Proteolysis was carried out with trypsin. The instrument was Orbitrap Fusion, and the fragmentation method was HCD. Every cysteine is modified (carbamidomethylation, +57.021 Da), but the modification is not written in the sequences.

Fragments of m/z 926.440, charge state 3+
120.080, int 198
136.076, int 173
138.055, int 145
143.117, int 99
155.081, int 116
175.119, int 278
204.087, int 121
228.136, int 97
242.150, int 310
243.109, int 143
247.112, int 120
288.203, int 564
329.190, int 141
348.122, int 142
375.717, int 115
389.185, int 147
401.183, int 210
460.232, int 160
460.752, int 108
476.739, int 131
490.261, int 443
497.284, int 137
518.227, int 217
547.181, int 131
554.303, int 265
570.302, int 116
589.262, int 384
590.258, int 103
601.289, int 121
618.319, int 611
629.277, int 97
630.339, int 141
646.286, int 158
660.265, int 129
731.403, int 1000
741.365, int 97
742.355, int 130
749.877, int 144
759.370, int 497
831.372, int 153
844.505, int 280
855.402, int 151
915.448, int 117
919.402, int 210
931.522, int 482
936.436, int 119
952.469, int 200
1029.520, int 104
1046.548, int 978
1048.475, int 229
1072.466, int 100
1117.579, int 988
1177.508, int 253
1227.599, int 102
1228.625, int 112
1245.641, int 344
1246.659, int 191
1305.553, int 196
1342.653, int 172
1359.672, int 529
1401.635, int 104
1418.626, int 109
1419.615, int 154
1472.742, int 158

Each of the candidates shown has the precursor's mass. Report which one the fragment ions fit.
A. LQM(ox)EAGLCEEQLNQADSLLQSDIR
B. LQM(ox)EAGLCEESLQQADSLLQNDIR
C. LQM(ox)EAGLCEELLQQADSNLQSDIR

Best fit: A
Totals of matched b and y ions: 19 for A, 10 for B and 13 for C.

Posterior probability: 0.99
Fragment annotation: {"175.119": "y(1)+", "228.136": "internal LN", "242.150": "b(2)+", "243.109": "internal NQ", "288.203": "y(2)+", "348.122": "internal M(ox)EA", "389.185": "b(3)+", "490.261": "y(4)+", "518.227": "b(4)+", "547.181": "internal CEEQ", "589.262": "b(5)+", "601.289": "y(5)-NH3+", "618.319": "y(5)+", "646.286": "b(6)+", "731.403": "y(6)+", "741.365": "b(7)-H2O+", "759.370": "b(7)+", "855.402": "b(8)-CH4SO+", "919.402": "b(8)+", "931.522": "y(8)+", "1029.520": "y(9)-NH3+", "1046.548": "y(9)+", "1117.579": "y(10)+", "1228.625": "y(11)-NH3+", "1245.641": "y(11)+", "1305.553": "b(11)+", "1342.653": "y(12)-NH3+", "1359.672": "y(12)+", "1418.626": "b(12)+"}